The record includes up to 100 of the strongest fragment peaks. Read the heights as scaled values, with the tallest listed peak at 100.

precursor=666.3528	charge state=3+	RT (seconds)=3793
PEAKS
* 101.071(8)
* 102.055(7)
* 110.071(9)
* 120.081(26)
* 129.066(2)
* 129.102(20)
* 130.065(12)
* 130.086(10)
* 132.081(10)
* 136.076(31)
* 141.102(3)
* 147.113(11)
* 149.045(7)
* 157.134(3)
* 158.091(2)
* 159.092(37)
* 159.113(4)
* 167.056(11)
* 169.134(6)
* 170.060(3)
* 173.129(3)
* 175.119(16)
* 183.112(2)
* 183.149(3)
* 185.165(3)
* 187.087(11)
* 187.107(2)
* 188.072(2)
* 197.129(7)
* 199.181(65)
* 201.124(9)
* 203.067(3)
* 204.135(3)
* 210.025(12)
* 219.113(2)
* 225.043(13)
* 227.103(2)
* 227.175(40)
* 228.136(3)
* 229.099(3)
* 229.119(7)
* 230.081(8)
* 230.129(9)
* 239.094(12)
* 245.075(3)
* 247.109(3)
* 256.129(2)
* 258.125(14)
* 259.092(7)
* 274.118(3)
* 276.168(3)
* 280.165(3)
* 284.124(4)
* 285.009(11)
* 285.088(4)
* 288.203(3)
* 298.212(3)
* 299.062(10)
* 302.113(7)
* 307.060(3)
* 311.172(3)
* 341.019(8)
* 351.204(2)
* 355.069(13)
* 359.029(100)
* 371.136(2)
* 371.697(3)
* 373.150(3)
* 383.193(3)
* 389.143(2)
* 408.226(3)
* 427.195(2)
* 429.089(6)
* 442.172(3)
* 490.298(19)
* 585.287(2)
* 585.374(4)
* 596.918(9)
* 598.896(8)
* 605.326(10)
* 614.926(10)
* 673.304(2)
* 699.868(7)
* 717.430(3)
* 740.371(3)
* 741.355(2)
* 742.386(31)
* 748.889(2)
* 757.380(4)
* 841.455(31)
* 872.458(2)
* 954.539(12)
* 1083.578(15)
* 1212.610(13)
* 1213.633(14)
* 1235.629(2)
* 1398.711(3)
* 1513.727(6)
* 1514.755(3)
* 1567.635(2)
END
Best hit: LLAWDSVEEIVHDTITR, probability 0.99
Formula: C89H141N23O29
Calculated mass: 1996.0266 Da
Backbone bonds with an ion: 13 of 16
Measured neutral mass: 1996.037 Da
Marked peaks: imm E 102.055, imm H 110.071, y1-NH3 158.091, imm W 159.092, y1 175.119, a2 199.181, b2 227.175, y2 276.168, b3 298.212, y6²⁺ 371.697, int AWD 373.150, y4 490.298, y5 605.326, y12²⁺ 699.868, y6 742.386, y13²⁺ 757.380, y7 841.455, y8 954.539, y9 1083.578, y10 1212.610, y12 1398.711

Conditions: Taxonomy: Homo sapiens. Recorded for this sample: material: ejaculated spermatozoa. Tandem mass spectra were obtained by HCD.